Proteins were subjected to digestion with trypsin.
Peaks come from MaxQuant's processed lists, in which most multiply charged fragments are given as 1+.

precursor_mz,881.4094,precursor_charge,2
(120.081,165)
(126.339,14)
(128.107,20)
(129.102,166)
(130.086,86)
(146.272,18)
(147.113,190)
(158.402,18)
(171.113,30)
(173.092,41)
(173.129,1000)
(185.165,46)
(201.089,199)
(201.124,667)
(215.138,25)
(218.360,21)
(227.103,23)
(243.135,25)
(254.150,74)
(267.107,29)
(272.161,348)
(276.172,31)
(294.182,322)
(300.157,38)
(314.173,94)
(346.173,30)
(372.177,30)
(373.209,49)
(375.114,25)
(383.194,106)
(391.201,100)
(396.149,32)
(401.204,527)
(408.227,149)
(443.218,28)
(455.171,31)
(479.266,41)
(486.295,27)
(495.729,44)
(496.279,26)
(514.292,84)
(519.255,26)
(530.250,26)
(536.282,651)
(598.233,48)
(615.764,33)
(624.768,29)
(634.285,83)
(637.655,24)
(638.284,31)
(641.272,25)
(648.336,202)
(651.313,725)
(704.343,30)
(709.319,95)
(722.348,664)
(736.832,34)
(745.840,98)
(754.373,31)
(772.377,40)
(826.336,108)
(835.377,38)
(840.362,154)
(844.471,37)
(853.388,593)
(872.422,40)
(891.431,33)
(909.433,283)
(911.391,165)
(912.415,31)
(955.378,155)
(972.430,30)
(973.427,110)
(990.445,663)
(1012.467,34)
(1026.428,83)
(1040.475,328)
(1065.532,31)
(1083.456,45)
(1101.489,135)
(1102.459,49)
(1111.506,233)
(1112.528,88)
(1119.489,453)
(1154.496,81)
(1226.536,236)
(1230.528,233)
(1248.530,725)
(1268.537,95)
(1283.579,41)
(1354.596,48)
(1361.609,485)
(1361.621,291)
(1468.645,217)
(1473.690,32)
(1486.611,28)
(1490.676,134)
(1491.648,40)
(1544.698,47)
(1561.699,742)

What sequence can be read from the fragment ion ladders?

Precursor (2+) at m/z 881.4094: neutral mass 1760.804 Da.

Series: y; read from: C-terminus; start: water plus a proton (19.018):
y1 147.113: +128.095 = K
y2 294.182: +147.069 = F
y3 408.227: +114.045 = N
y4 479.266: +71.039 = A
y5 536.282: +57.016 = G
y6 651.313: +115.031 = a gap consistent with D
y7 722.348: +71.035 = A
y8 853.388: +131.040 = M
y9 990.445: +137.057 = H
y10 1119.489: +129.044 = E
y11 1248.530: +129.041 = E
y12 1361.621: +113.091 = L/I
y13 1490.676: +129.055 = E
y14 1561.699: +71.023 = A
How far from the last y ion to MH+? 200.11 = a gap that could be L/I + S, or T + V

b series read N-terminus first; origin at a proton (1.007):
b2 201.124: +200.117 = a gap that could be L/I + S, or T + V
b3 272.161: +71.037 = A
b4 401.204: +129.043 = E
b5 514.292: +113.088 = L/I
b7 772.377: +258.085 = a gap consistent with E + E
b8 909.433: +137.056 = H
b9 1040.475: +131.042 = M
b10 1111.506: +71.031 = A
b11 1226.536: +115.030 = a gap consistent with D
b? 1354.596: +128.060 = a gap that could be Q, or A + G
b? 1468.645: +114.049 = N
Gap from the last b ion to MH+ - H2O: 275.16 = a gap that could be F + K

So far the sequence reads [200.117]AELEEHMA[115.030]GANFK, with masses in place of the unread parts. Mass does not tell L from I, so L stands for either.

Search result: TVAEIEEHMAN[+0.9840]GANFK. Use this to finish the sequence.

- TV: calculated 200.116, observed 200.117
- N[+0.9840]: calculated 115.027, observed 115.030
Peptide mass: 1760.804 Da (calculated).

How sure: very high, 99%
Interpreted peaks: 120.081 imm F, 129.102 y1-H2O, 130.086 y1-NH3, 147.113 y1, 171.113 VA internal, 173.092 AE-CO internal, 173.129 a2, 201.089 AE internal, 201.124 b2, 215.138 EI-CO internal, 243.135 EI internal, 254.150 b3-H2O, 267.107 EH internal, 272.161 b3, 276.172 y2-H2O, 294.182 y2, 300.157 VAE internal, 314.173 AEI internal, 372.177 EIE internal, 373.209 a4, 383.194 b4-H2O, 391.201 y3-NH3, 396.149 EEH internal, 401.204 b4, 408.227 y3, 443.218 AEIE internal, 455.171 HMAN[+0.9840] internal, 479.266 y4, 486.295 a5, 495.729 y9++, 496.279 b5-H2O, 514.292 b5, 519.255 y5-NH3, 536.282 y5, 615.764 y11-H2O++, 624.768 y11++, 634.285 y6-NH3, 651.313 y6, 722.348 y7, 736.832 y13-H2O++, 745.840 y13++, 754.373 b7-H2O, 772.377 b7, 853.388 y8, 891.431 b8-H2O, 909.433 b8, 973.427 y9-NH3, 990.445 y9, 1040.475 b9, 1101.489 y10-H2O, 1102.459 y10-NH3, 1111.506 b10, 1119.489 y10, 1226.536 b11, 1230.528 y11-H2O, 1248.530 y11, 1283.579 b12, 1354.596 b13, 1361.621 y12, 1468.645 b14, 1490.676 y13, 1544.698 y14-NH3, 1561.699 y14